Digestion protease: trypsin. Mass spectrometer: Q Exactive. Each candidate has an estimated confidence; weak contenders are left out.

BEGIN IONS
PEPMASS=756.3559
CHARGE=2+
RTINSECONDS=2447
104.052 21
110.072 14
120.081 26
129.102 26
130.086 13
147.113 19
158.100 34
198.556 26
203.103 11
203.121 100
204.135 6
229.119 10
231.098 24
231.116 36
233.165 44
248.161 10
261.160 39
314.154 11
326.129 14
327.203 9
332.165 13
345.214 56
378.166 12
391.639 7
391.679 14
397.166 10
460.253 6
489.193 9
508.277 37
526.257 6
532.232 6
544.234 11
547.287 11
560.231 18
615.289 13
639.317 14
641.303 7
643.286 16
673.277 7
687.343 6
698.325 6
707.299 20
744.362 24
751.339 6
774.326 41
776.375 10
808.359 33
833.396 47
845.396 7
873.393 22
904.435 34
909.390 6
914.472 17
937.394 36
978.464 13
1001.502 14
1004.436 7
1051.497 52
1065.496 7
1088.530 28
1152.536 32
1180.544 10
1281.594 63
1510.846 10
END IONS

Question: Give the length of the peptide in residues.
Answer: 13 residues.

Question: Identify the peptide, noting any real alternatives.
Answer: MVTEFAGHMYPTK, confident, 99%

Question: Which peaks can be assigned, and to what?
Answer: 147.113 is y1, 248.161 is y2, 345.214 is y3, 508.277 is y4, 639.317 is y5, 776.375 is y6, 833.396 is y7, 904.435 is y8, 1051.497 is y9, 526.257 is y9^2, 1180.544 is y10, 1281.594 is y11, 641.303 is y11^2, 231.116 is b2, 332.165 is b3, 873.393 is b8, 1004.436 is b9, 129.102 is y1-H2O, 130.086 is y1-NH3, 327.203 is y3-H2O, 314.154 is b3-H2O, 203.121 is a2, 845.396 is a8, 203.103 is int TE-CO, 231.098 is int TE, 326.129 is int GHM, 378.166 is int TEF, 397.166 is int AGHM, 489.193 is int GHMY, 104.052 is imm M, 110.072 is imm H, 120.081 is imm F

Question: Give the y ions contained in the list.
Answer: y1, y2, y3, y4, y5, y6, y7, y8, y9, y10 and y11.

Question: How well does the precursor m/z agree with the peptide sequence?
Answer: Using the theoretical m/z of 756.3547, one obtains an error of +1.6 ppm.